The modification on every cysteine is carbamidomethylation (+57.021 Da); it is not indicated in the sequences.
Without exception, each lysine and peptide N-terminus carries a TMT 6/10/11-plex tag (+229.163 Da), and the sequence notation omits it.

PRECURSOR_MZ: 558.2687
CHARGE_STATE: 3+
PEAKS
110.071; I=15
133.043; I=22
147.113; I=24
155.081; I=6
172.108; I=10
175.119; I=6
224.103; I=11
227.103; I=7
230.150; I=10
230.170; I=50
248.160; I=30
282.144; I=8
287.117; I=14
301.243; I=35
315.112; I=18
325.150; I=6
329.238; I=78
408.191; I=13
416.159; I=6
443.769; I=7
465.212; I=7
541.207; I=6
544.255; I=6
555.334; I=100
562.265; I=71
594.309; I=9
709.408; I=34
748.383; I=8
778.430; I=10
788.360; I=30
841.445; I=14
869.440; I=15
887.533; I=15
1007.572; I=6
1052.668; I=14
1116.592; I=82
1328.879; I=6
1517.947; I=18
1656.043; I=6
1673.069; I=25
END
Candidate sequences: {"YSGGPGHTEGYYR": "high"}
Mods: only the fixed ones
Bonds covered: 4 of 12
Taxon: Homo sapiens
Neutral mass: 1671.784 Da
Ion assignments:
175.119	y1
788.360	y6
594.309	b4
748.383	b6
110.071	immonium H
230.170	whole tag

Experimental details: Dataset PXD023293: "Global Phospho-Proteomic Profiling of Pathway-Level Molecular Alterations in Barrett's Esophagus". The material is from Homo sapiens. Recorded for this sample: material: esophageal biopsy; multiplexed: Barrett's esophagus, paired adjacent normal and non-Barrett's control biopsies. enzyme=trypsin. Run on Q Exactive HF-X. Multiply charged fragments may be listed at their singly charged m/z, since the data were charge-deconvoluted.